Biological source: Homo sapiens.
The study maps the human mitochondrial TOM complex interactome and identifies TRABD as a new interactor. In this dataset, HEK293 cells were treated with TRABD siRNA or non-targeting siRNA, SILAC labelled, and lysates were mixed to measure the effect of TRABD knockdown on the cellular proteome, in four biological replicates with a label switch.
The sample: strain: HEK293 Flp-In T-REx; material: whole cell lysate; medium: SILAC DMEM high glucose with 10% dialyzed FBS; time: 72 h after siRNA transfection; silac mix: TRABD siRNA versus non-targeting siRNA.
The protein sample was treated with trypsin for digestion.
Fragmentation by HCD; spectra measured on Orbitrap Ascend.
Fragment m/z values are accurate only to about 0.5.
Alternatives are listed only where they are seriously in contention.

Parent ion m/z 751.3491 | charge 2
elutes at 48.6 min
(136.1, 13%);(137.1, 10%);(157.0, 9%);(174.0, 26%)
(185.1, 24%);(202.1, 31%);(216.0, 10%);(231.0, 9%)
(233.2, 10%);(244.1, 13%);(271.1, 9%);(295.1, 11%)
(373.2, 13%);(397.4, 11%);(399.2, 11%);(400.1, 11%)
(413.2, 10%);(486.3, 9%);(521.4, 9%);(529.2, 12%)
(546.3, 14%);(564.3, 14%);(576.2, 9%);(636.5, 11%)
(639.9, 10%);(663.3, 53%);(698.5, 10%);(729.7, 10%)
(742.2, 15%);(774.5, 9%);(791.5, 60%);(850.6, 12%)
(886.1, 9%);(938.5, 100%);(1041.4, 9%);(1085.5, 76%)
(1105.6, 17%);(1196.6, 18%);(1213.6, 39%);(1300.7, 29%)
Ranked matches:
1) NSSQFFQSYVER(+10): high
Theoretical neutral mass: 1500.6873 Da
Error: -2.4 ppm
Matched intensity: 72%
Cleavages seen: 9 of 11
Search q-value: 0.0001
Source protein: Cytoskeleton-associated protein 5 (CKAP5, Q14008)
Protein positions: 1871-1882
Neutral mass: 1500.684 Da
Order not shown by the fragments: N1-S2, V10-E11
Fragment assignments:
imm(Y): 136.1
a2: 174.0
y1: 185.1
b2: 202.1
b3-18: 271.1
b4-18: 399.2
b4-17: 400.1
y3: 413.2
b5-18: 546.3
b5: 564.3
y4: 576.2
y5: 663.3
parent-18^2: 742.2
y6: 791.5
y7: 938.5
y8: 1085.5
y9-17: 1196.6
y9: 1213.6
y10: 1300.7